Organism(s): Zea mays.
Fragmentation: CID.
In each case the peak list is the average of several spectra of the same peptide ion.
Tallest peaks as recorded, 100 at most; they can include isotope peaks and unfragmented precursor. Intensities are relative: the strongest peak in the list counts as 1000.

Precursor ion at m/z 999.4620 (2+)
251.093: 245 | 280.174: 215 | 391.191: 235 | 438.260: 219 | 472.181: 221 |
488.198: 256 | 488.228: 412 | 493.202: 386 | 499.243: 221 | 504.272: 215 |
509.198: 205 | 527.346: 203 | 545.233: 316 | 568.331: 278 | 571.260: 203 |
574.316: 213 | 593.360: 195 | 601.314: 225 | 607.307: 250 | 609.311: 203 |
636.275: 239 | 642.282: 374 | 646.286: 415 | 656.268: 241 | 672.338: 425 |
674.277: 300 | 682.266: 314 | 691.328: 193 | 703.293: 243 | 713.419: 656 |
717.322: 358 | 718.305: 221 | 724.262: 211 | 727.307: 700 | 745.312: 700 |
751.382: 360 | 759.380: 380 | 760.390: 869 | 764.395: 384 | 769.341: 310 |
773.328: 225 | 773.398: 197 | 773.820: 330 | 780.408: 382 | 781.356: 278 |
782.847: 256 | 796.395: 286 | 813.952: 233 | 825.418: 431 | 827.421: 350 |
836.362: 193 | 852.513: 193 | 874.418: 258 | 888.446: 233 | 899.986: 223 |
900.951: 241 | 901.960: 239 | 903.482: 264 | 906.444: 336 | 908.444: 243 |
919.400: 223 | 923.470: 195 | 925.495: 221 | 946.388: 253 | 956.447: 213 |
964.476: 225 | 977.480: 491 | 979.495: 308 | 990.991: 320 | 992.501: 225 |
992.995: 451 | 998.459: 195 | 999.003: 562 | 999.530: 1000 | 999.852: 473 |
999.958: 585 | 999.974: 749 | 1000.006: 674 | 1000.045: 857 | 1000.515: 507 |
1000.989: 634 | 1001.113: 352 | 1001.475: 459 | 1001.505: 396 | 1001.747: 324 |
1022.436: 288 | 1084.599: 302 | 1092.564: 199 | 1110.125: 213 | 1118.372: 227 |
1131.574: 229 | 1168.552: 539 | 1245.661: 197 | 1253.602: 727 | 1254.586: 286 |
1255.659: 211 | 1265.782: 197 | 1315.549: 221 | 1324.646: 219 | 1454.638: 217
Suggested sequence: SYFFEAFEAFSALEDPK [0.99]
Modified residues: none
Chemical formula: C96H128N18O29
Theoretical neutral mass: 1996.9095 Da
Explained intensity: 22%
Order not fixed by the main ion series: S1-Y2, F7-E8, E14-K17
Fragment annotation:
  251.093 b2
  488.228 y4
  545.233 b4
  601.314 y5
  646.286 a5
  656.268 b5-H2O
  672.338 y6
  674.277 b5
  717.322 a6
  727.307 b6-H2O
  745.312 b6
  759.380 y7
  874.418 y15++
  888.446 y8-H2O
  906.444 y8
  977.480 y9
  1253.602 y11
  1254.586 y11 isotope
  1324.646 y12